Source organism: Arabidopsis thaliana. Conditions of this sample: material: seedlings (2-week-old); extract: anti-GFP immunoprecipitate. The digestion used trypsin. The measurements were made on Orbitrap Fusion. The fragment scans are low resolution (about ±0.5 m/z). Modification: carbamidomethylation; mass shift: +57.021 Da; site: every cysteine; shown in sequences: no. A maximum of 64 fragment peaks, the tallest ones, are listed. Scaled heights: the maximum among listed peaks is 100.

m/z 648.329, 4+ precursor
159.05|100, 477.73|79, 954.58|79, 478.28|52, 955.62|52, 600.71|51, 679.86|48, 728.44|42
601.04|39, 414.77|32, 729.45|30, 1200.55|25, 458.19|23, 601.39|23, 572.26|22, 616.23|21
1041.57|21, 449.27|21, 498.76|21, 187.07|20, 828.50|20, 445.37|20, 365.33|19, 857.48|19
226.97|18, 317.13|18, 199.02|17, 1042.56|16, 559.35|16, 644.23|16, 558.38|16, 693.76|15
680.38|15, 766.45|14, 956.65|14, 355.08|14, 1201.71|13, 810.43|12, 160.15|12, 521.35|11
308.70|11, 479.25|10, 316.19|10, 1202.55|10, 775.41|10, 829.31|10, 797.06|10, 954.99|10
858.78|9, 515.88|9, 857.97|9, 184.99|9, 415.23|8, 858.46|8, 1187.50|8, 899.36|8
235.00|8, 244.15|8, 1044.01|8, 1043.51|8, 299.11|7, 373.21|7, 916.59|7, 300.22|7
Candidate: HPDEHLVSVEGWYSPEGIIQGIK - 99%
Formula: C118H176N30O36; Theoretical neutral mass: 2589.2864 Da; Intensity explained: 54%; Cleavages seen: 15 of 22; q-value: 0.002; Measured neutral mass: 2589.287 Da; Cleavage: one end was not made by the enzyme; Order not shown by the fragments: H1-P2, D3-H5, V9-E10, G17-I18, G21-K23
Explained peaks:
y3	317.13
y4	445.37
y5	558.38
y7	728.44
y8	857.48
y9	954.58
y9^2+	477.73
y10	1041.57
y10^2+	521.35
b2	235.00
b5	616.23
b5^2+	308.70
b6^2+	365.33
b7	828.50
b7^2+	414.77
b8^2+	458.19
b10^2+	572.26
b11	1200.55
b11^2+	600.71
b12^2+	693.76
b13^2+	775.41
y3-H2O	299.11
b13-H2O^2+	766.45
imm W	159.05
b7 iso1	829.31
y10 iso1	1042.56
b11 iso1	1201.71